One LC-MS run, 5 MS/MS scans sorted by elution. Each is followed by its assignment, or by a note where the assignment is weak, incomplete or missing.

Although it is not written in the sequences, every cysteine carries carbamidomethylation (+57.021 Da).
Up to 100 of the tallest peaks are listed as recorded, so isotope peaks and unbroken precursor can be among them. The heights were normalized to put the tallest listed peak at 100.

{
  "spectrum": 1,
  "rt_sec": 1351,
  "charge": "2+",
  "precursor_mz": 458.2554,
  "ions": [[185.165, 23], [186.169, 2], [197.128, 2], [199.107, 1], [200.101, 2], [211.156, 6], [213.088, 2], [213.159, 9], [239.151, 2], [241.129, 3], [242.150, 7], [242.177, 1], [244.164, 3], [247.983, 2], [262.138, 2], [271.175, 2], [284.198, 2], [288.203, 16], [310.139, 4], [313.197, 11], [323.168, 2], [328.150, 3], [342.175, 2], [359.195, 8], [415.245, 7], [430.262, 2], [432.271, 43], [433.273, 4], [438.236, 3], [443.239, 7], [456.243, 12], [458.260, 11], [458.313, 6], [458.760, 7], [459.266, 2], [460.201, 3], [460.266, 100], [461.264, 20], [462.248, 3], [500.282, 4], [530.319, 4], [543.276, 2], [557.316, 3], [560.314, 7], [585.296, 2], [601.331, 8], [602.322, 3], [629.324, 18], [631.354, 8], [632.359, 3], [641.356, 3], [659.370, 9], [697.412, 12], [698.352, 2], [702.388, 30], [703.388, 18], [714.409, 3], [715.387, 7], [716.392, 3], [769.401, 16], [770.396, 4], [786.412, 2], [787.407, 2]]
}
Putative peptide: no peptide assigned
Observed mass: 914.496 Da

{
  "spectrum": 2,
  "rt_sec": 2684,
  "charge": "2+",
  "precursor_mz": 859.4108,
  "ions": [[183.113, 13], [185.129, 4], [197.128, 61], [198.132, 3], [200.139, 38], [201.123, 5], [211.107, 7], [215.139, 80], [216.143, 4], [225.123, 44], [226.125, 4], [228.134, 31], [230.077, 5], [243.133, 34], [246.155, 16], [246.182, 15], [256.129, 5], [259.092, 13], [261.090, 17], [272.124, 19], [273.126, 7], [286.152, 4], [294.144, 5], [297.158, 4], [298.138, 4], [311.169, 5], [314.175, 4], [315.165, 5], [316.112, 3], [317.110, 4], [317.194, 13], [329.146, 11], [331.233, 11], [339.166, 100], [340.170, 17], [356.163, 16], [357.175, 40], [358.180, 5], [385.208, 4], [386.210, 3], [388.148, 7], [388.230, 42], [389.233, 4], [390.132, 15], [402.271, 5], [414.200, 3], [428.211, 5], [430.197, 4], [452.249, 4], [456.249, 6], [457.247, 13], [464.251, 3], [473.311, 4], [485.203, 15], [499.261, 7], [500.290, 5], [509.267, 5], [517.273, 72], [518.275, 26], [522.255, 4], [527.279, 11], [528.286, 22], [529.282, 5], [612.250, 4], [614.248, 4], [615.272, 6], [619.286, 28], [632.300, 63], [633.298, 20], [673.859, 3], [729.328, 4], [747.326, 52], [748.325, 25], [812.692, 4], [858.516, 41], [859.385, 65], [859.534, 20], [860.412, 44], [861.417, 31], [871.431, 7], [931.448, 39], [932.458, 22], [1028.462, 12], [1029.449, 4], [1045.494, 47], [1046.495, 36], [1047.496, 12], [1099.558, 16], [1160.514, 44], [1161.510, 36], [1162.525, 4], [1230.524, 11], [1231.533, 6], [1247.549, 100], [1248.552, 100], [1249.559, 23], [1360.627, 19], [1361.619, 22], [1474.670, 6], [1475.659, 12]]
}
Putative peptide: EINLSDNALDDEAAAR at M+1
Confidence in the match: good, 90%
Alternative assignments: none in contention
Calculated monoisotopic mass: 1715.7962 Da | Observed mass: 1716.807 Da (M+1 peak) | Residues the ladder does not order: E1-I2, A8-L9, A15-R16
Matched peaks: 183.113 [int(LS-18)]; 185.129 [int(AL)]; 200.139 [int(IN-28)]; 201.123 [int(LS)]; 215.139 [a2]; 216.143 [a2 M+1]; 225.123 [b2-18]; 226.125 [b2-18 M+1]; 228.134 [int(IN)]; 230.077 [int(DN)]; 243.133 [b2]; 246.155 [y2]; 272.124 [int(EAA)]; 273.126 [int(EAA) M+1]; 297.158 [int(NLS-18)]; 315.165 [int(NLS)]; 316.112 [int(DEA)]; 317.110 [int(SDN)]; 317.194 [y3]; 339.166 [b3-18]; 340.170 [b3-18 M+1]; 357.175 [b3]; 358.180 [b3 M+1]; 388.148 [int(SDNA)]; 388.230 [y4]; 389.233 [y4 M+1]; 414.200 [int(DNAL)]; 452.249 [b4-18]; 499.261 [y5-18]; 517.273 [y5]; 518.275 [y5 M+1]; 615.272 [y6-17]; 632.300 [y6]; 633.298 [y6 M+1]; 747.326 [y7]; 748.325 [y7 M+1]; 931.448 [y9]; 932.458 [y9 M+1]; 1028.462 [y10-17]; 1045.494 [y10]; 1046.495 [y10 M+1]; 1047.496 [y10 M+2]; 1160.514 [y11]; 1161.510 [y11 M+1]; 1230.524 [y12-17]; 1231.533 [y12-17 M+1]; 1247.549 [y12]; 1248.552 [y12 M+1]; 1249.559 [y12 M+2]; 1360.627 [y13]; 1361.619 [y13 M+1]; 1474.670 [y14]

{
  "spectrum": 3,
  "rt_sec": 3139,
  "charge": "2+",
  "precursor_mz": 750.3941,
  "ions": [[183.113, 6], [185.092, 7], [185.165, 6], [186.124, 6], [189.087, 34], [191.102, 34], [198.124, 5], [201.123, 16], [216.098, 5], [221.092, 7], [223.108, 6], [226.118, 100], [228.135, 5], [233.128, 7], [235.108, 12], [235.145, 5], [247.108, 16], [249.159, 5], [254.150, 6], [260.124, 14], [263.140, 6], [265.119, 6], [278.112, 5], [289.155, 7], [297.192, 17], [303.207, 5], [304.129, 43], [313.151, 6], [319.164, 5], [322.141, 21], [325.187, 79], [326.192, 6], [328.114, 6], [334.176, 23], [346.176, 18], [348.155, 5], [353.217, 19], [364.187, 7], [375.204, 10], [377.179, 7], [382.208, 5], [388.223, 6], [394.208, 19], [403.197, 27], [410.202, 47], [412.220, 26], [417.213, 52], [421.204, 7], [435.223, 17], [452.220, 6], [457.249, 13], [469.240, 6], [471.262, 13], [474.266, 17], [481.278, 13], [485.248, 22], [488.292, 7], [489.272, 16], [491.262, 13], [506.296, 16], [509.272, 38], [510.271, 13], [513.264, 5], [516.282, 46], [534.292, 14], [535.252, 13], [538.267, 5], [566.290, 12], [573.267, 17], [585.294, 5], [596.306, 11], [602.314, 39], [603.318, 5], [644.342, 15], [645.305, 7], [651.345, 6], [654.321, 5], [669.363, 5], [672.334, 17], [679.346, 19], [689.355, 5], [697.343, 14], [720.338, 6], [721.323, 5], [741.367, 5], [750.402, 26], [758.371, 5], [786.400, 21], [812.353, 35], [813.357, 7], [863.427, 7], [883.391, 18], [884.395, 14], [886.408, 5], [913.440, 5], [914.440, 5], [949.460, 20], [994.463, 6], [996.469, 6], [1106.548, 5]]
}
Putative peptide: unassigned
Observed mass: 1498.774 Da

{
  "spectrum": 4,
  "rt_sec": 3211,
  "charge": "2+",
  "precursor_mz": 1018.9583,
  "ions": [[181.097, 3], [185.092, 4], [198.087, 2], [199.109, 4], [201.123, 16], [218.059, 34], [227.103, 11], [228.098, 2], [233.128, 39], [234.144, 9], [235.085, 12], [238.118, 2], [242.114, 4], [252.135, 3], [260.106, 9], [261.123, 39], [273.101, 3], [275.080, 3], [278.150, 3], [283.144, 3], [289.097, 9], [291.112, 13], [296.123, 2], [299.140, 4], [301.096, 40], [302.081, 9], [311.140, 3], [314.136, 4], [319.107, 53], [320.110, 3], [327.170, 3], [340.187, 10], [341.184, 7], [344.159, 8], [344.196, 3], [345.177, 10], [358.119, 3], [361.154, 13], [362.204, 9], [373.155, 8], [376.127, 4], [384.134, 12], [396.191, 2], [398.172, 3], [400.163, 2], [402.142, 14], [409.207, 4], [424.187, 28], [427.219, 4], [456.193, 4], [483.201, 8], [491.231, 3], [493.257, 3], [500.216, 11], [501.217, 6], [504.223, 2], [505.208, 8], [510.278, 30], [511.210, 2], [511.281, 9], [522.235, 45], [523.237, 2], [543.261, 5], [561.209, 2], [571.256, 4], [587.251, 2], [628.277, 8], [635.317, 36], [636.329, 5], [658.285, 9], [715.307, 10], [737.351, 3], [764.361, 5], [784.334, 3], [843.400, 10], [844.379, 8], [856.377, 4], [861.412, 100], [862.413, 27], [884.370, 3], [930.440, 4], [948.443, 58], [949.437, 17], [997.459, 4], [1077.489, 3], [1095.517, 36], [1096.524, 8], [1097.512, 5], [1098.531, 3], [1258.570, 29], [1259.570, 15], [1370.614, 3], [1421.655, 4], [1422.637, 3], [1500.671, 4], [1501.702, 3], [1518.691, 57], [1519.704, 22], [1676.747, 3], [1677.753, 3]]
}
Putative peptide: unknown
Observed mass: 2035.902 Da

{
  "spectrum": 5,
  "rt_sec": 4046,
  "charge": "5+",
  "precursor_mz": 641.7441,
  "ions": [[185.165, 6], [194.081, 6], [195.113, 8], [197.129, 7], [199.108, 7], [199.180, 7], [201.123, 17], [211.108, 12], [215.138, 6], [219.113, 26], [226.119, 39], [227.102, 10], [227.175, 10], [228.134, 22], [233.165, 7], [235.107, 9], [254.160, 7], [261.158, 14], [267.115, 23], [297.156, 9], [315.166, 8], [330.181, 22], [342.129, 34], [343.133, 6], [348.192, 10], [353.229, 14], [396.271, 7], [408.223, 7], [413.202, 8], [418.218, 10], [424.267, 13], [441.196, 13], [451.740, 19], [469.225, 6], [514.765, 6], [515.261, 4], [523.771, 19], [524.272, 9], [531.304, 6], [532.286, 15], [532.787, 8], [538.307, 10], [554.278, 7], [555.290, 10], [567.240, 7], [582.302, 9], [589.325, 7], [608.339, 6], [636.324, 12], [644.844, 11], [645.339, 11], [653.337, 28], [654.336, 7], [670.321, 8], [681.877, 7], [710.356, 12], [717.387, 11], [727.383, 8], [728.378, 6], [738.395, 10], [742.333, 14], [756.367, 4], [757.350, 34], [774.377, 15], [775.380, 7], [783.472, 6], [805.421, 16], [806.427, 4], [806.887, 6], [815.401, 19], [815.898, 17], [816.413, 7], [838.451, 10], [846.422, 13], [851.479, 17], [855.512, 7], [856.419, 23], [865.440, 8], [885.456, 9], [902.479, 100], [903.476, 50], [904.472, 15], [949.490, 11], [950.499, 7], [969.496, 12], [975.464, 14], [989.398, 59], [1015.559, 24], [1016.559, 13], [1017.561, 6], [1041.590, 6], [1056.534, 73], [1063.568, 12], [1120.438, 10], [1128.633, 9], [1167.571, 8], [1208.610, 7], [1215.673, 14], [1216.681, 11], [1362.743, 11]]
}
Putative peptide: not identified
Observed mass: 3203.684 Da
A peptide near this m/z would explain some peaks: VQSLVSDFFGGK, 2+, precursor 642.34. Ions: 228.134 [b2]; 261.158 [y3]; 315.166 [b3]; 408.223 [y4]; 555.290 [y5]; 670.321 [y6]; 757.350 [y7]; 856.419 [y8]; 1056.534 [y10]

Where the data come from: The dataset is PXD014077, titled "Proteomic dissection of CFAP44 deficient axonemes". Sample from Leishmania mexicana MHOM/GT/2001/U1103. Promastigotes extracted with 1% octylglucoside, then 1M NaCl; flagellar skeletons purified by sucrose gradient centrifugation; FASP tryptic digestion; LC-MS/MS on Q Exactive; label-free quantitation (SINQ). The sample: strain: MHOM/GT/2001/U1103 Cas9 T7; material: flagellar skeletons (axonemes) of promastigotes; genotype: parental (Cas9 T7); extract: detergent- and salt-insoluble flagellar skeleton fraction. The proteins had been digested by trypsin. The measurements used Q Exactive as the mass spectrometer and HCD for fragmentation.